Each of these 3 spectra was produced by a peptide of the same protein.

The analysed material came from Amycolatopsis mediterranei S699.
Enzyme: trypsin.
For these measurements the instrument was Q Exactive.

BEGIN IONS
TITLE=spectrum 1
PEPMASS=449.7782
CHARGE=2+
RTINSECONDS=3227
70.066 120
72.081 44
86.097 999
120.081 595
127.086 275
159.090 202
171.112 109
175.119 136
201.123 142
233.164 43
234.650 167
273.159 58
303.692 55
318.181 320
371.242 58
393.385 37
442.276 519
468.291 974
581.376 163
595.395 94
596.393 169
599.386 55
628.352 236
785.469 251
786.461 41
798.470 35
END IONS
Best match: IGFLPPVR (99%)
Peak assignments: 70.066 -> imm(P); 72.081 -> imm(V); 86.097 -> imm(L/I); 120.081 -> imm(F); 171.112 -> b2; 175.119 -> y1; 234.650 -> y4²⁺; 318.181 -> b3; 371.242 -> y3; 468.291 -> y4; 581.376 -> y5; 785.469 -> y7

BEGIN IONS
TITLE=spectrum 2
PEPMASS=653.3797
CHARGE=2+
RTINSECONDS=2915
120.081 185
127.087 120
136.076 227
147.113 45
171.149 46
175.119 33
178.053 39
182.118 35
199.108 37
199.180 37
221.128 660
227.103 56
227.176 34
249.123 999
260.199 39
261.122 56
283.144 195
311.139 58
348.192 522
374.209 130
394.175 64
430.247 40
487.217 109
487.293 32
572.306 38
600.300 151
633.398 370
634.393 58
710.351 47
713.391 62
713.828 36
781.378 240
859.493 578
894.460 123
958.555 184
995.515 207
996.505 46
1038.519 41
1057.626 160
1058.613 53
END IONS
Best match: TFVVPEPYIIK (99%)
Peak assignments: 120.081 -> imm(F); 136.076 -> imm(Y); 147.113 -> y1; 199.108 -> int PE-CO; 199.180 -> int II-CO; 221.128 -> a2; 227.103 -> int PE; 227.176 -> int II; 249.123 -> b2; 260.199 -> y2; 261.122 -> int PY; 348.192 -> b3; 374.209 -> int PYI; 430.247 -> y7²⁺; 487.217 -> int PEPY; 487.293 -> int PYII; 600.300 -> int PEPYI; 633.398 -> y5; 713.391 -> int PEPYII; 859.493 -> y7; 958.555 -> y8; 1057.626 -> y9

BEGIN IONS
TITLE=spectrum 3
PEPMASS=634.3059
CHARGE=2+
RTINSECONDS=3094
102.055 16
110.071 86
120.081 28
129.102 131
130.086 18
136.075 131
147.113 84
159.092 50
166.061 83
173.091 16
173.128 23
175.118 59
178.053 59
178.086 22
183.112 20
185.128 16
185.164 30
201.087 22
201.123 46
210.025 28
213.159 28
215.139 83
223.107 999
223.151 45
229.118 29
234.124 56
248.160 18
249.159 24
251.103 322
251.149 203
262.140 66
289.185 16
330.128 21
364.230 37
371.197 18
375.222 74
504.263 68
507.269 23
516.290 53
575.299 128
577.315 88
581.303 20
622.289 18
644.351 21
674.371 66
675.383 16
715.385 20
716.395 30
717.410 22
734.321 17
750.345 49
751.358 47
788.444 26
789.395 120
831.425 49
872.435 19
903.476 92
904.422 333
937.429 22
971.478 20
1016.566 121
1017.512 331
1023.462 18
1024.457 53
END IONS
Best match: SYLDDVAELDK (99%)
Peak assignments: 102.055 -> imm(E); 129.102 -> y1-H2O; 130.086 -> y1-NH3; 136.075 -> imm(Y); 147.113 -> y1; 173.091 -> int AE-CO; 201.087 -> int AE; 201.123 -> int LD-CO; 223.107 -> a2; 229.118 -> int LD; 251.103 -> b2; 262.140 -> y2; 330.128 -> int DDV; 375.222 -> y3; 504.263 -> y4; 575.299 -> y5; 674.371 -> y6; 789.395 -> y7; 904.422 -> y8; 1017.512 -> y9
Another precursor seems to contribute: IHLDALGGELTK (2+, m/z 633.86): 248.160 -> y2; 251.149 -> b2; 364.230 -> b3; 717.410 -> y7; 788.444 -> y8; 903.476 -> y9; 1016.566 -> y10

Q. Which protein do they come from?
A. Tryptophan--tRNA ligase (trpS, A0A9R0NRK9).

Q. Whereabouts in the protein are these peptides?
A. TFVVPEPYIIK (181-191), SYLDDVAELDK (302-312), IGFLPPVR (336-343).

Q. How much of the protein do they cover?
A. 30 of 343 residues, which is 9%.